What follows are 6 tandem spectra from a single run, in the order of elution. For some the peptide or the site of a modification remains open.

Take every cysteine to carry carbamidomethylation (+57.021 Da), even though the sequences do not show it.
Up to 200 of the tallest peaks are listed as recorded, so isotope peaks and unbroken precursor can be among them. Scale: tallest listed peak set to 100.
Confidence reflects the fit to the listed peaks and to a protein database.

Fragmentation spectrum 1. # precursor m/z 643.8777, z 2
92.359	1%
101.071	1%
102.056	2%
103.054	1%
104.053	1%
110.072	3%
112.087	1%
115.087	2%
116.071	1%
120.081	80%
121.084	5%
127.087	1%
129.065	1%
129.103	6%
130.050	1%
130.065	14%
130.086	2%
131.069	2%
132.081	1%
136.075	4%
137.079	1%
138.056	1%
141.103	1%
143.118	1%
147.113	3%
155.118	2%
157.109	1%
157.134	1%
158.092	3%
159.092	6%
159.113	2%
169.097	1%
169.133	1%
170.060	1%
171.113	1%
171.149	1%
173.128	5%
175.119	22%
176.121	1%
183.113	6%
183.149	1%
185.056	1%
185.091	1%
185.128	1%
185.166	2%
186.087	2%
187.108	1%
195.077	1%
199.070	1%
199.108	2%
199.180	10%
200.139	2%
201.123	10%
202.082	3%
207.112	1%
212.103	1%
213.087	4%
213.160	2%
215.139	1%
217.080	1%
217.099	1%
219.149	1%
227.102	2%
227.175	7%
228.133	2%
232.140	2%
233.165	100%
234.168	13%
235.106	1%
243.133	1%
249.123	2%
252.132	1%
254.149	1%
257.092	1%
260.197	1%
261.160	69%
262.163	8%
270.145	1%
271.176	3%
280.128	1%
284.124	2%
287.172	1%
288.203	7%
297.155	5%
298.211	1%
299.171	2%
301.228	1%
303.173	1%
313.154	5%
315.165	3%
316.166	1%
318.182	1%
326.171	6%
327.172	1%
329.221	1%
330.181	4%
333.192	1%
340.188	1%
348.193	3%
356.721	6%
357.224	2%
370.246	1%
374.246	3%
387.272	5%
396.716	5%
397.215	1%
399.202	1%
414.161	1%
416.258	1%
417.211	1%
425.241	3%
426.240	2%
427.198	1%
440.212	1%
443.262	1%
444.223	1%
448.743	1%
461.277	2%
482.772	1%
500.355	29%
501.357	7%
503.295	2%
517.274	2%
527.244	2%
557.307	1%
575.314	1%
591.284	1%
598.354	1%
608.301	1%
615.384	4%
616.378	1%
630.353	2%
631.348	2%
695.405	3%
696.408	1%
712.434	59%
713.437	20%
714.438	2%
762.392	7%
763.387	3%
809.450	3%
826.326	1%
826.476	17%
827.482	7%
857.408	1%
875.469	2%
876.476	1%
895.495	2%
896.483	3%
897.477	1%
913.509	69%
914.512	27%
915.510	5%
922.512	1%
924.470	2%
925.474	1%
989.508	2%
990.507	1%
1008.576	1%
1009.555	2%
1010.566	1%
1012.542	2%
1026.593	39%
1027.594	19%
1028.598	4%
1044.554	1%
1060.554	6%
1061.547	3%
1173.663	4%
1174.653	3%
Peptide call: LFISNPDLVLR
Assignment confidence: confident, 99%
Stretches of unproven order: none
Marked peaks: 112.087: imm. R-NH3 | 120.081: imm. F | 121.084: imm. F 13C | 157.109: y1-H2O | 158.092: y1-NH3 | 173.128: IS-CO internal | 175.119: y1 | 176.121: y1 13C | 183.113: IS-H2O internal | 185.091: PD-CO internal | 185.166: LV-CO internal | 201.123: IS internal | 202.082: SN internal | 212.103: NP internal | 213.087: PD internal | 213.160: LV internal | 233.165: a2 | 234.168: a2 13C | 261.160: b2 | 262.163: b2 13C | 271.176: y2-NH3 | 288.203: y2 | 297.155: ISN-H2O internal | 315.165: ISN internal | 316.166: ISN internal 13C | 326.171: PDL internal | 327.172: PDL internal 13C | 330.181: FIS-H2O internal | 348.193: FIS internal | 356.721: y6 2+ | 357.224: y6 2+ 13C | 370.246: y3-NH3 | 374.246: b3 | 387.272: y3 | 414.161: SNPD internal | 425.241: PDLV internal | 440.212: NPDL internal | 443.262: b4-H2O | 448.743: y8-NH3 2+ | 461.277: b4 | 500.355: y4 | 501.357: y4 13C | 557.307: b5-H2O | 575.314: b5 | 598.354: y5-NH3 | 615.384: y5 | 695.405: y6-NH3 | 696.408: y6-NH3 13C | 712.434: y6 | 713.437: y6 13C | 714.438: y6 13C2 | 809.450: y7-NH3 | 826.476: y7 | 827.482: y7 13C | 895.495: y8-H2O | 896.483: y8-NH3 | 913.509: y8 | 914.512: y8 13C | 915.510: y8 13C2 | 1008.576: y9-H2O | 1026.593: y9 | 1027.594: y9 13C | 1028.598: y9 13C2 | 1173.663: y10

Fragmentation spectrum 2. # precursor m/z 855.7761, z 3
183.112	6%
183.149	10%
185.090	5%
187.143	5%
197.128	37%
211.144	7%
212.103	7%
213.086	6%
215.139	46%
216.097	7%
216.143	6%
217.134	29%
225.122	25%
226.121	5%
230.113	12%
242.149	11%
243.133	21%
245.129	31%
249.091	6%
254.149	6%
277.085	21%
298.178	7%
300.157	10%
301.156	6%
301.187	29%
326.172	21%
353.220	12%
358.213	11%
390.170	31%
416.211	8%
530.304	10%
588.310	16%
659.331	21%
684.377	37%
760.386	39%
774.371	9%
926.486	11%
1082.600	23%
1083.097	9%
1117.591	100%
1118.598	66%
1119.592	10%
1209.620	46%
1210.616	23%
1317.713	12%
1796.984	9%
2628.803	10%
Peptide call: M(ox)ELSTLTQTNISLPFITATADGPK
Assignment confidence: probable, 90%
Stretches of unproven order: S4-I11, S12-L13, P14-I16, T19-A20, G22-K24
Marked peaks: 183.149: LP-CO internal | 187.143: TL-CO internal | 197.128: TL-H2O internal | 211.144: LP internal | 212.103: TQ-H2O internal | 213.086: b2-CH4SO | 215.139: TL internal | 216.097: TN internal | 216.143: TL internal 13C | 217.134: PF-CO internal | 225.122: EL-H2O internal | 230.113: TQ internal | 243.133: EL internal | 245.129: PF internal | 249.091: a2 | 277.085: b2 | 298.178: SLP internal | 301.187: y3 | 326.172: b3-CH4SO | 358.213: LPF internal | 390.170: b3 | 416.211: y4 | 588.310: y6 | 659.331: y7 | 760.386: y8 | 774.371: b7-H2O | 1117.591: y11 | 1118.598: y11 13C | 1119.592: y11 13C2 | 1209.620: y23 2+ | 1317.713: y13

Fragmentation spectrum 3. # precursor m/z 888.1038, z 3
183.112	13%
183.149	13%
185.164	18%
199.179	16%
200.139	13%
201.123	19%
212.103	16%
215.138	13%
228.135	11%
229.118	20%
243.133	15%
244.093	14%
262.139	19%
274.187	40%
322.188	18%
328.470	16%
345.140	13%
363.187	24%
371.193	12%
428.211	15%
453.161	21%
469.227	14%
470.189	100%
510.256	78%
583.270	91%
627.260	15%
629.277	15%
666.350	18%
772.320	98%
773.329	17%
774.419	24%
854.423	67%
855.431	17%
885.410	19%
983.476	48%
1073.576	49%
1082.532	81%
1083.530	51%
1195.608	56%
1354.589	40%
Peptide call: NPEEIPWGSTGADIIVESTGVFTDK
Assignment confidence: confident, 99%
Stretches of unproven order: N1-P2, P6-D13, S18-T19, G20-V21, D24-K25
Marked peaks: 201.123: DI-CO internal | 212.103: b2 | 215.138: EI-CO internal | 229.118: DI internal | 243.133: EI internal | 244.093: GAD internal | 262.139: y2 | 345.140: TGAD internal | 363.187: y3 | 453.161: b4-NH3 | 469.227: PEEI internal | 470.189: b4 | 510.256: y4 | 583.270: b5 | 666.350: y6 | 854.423: y8 | 855.431: y8 13C | 983.476: y9 | 1082.532: y10 | 1083.530: y10 13C | 1195.608: y11 | 1354.589: b13

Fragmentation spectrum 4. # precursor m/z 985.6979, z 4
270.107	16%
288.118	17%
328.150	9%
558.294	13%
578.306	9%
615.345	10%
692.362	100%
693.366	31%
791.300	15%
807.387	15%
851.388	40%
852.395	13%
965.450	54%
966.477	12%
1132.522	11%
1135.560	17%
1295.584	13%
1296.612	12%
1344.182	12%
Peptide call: YLGPFSGEPPSYLTGEFPGDYGWDTAGLSADPETFAK
Assignment confidence: possible, 60%
Marked peaks: 270.107: PGD internal | 288.118: TGE internal | 328.150: PET internal | 558.294: PPSYL internal | 578.306: b5 | 692.362: y6 | 693.366: y6 13C | 807.387: y7 | 851.388: b8 | 852.395: b8 13C | 965.450: y9 | 1132.522: b11 | 1135.560: y11 | 1295.584: b12

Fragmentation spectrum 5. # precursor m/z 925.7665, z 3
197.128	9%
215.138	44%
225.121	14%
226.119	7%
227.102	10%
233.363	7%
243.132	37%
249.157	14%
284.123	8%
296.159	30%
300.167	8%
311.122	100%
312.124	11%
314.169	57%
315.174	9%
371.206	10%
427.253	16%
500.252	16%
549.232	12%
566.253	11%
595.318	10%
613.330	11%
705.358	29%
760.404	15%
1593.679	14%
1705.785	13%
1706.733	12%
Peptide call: EIALWFPEGPANWQSSQHSWIYE
Assignment confidence: probable, 90%
Stretches of unproven order: E1-I2, P7-I21, Y22-E23
Marked peaks: 215.138: a2 | 225.121: b2-H2O | 226.119: GPA internal | 227.102: PE internal | 243.132: b2 | 284.123: PEG internal | 296.159: b3-H2O | 300.167: LW internal | 311.122: y2 | 312.124: y2 13C | 314.169: b3 | 315.174: b3 13C | 371.206: ALW internal | 427.253: b4 | 566.253: PEGPAN internal | 595.318: b5-H2O | 613.330: b5 | 760.404: b6

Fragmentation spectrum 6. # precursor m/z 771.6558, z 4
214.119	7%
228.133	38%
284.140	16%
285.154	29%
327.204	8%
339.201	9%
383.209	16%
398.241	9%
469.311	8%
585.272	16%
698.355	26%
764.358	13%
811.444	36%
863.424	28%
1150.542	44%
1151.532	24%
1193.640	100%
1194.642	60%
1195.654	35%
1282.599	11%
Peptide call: KGGAYTGEVSAEMLVNLGIPWVIIGHSER
Assignment confidence: probable, 90%
Stretches of unproven order: K1-E8, S10-E12, M13-I19, P20-V22, G25-R29
Marked peaks: 214.119: VN internal | 228.133: NL internal | 284.140: PW internal | 285.154: NLG internal | 327.204: LVN internal | 383.209: PWV internal | 398.241: NLGI internal | 585.272: y5 | 698.355: y6 | 764.358: b8 | 811.444: y7 | 863.424: b9 | 1150.542: b12 | 1193.640: y10 | 1194.642: y10 13C | 1195.654: y10 13C2

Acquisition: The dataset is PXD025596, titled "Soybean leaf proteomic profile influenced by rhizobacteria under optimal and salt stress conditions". The analysed material came from Glycine max. Leaf protein extracted with a plant total protein kit after methanol/acetone washes, tryptic digestion, shotgun LC-MS/MS on Orbitrap, Mascot search against soybean RefSeq. Sample conditions: material: leaf; setting: growth chamber, vermiculite; time: 28 days after planting. The peptides come from proteins digested with trypsin. Instrument = Q Exactive HF.